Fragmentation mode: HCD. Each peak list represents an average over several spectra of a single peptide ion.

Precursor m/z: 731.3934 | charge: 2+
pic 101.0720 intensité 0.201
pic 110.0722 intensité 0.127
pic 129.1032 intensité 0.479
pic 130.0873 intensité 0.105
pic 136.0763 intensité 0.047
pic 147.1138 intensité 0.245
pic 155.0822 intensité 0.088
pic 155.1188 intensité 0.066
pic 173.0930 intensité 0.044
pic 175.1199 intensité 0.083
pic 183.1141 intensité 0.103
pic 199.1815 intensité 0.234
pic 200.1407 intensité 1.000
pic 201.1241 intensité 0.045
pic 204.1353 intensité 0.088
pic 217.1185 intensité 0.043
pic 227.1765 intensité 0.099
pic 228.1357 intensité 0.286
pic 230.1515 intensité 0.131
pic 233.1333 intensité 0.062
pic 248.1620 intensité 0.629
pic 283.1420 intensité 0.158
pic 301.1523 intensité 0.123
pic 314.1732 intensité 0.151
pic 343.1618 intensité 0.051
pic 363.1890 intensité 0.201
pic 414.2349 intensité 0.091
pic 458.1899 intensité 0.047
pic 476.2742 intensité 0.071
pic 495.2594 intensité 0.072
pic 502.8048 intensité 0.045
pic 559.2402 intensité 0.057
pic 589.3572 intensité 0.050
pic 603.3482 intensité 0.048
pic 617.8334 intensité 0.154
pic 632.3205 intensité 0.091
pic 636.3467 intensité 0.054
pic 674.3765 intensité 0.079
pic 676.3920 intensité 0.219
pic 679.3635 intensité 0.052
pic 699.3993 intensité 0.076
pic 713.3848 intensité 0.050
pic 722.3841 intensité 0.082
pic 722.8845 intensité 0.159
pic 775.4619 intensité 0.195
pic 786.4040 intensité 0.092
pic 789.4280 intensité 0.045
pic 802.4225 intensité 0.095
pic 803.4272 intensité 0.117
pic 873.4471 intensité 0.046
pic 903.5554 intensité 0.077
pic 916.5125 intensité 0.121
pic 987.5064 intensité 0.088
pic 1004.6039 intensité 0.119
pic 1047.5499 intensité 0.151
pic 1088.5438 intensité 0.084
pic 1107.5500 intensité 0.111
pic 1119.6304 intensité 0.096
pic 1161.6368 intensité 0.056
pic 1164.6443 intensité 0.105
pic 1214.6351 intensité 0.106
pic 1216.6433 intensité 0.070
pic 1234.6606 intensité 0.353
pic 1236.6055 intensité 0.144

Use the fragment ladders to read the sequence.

At charge 2+, a precursor m/z of 731.3934 gives a neutral mass of 1460.772 Da.

y fragments, read from the C-terminus, starting with one water and one proton (19.018):
y1 147.1138: +128.0960 = K
y2 248.1620: +101.0482 = T
y3 363.1890: +115.0270 = D
y4 476.2742: +113.0852 = L/I
y5 589.3572: +113.0830 = L/I
y6 676.3920: +87.0348 = S
y7 775.4619: +99.0699 = V
y8 903.5554: +128.0935 = K
y9 1004.6039: +101.0485 = T
y10 1119.6304: +115.0265 = D
y11 1234.6606: +115.0302 = D
From: last y ion; to: whole peptide (MH+); difference: 227.12 = a gap that fits A + R, or L/I + N, or Q + V (order open)

b series, N-terminal residue first, counted from a proton (1.007):
b2 228.1357: +227.1284 = a gap that fits A + R, or L/I + N, or Q + V (order open)
b3 343.1618: +115.0261 = D
b4 458.1899: +115.0281 = D
b5 559.2402: +101.0503 = T
b7 786.4040: +227.1638 = a gap that fits K + V (order open)
b(n) 1214.6351: +428.2311 = a gap, not read here
From the final b ion to the full peptide (MH+, water subtracted): 229.13 = a gap that fits K + T (order open)

Combined: [227.1284 Da]DDTKVSLLDTK. These steps give only the mass of each gap. L = Leu or Ile.

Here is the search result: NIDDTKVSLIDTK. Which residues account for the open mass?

227.1284: NI, 227.127 by calculation
Whole peptide: calculated 1460.772 Da, measured 1460.772.

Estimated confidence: 99%
Marked peaks: 147.1138 y1, 248.1620 y2, 363.1890 y3, 476.2742 y4, 589.3572 y5, 676.3920 y6, 775.4619 y7, 903.5554 y8, 1004.6039 y9, 502.8048 y9^2, 1119.6304 y10, 1234.6606 y11, 617.8334 y11^2, 674.3765 y12^2, 228.1357 b2, 343.1618 b3, 458.1899 b4, 559.2402 b5, 786.4040 b7, 1214.6351 b11, 129.1032 y1-H2O, 130.0873 y1-NH3, 230.1515 y2-H2O, 1216.6433 y11-H2O, 200.1407 a2, 722.8845 precursor-NH3^2, 183.1141 internal SL-H2O, 199.1815 internal LI-CO, 201.1241 internal SL, 227.1765 internal LI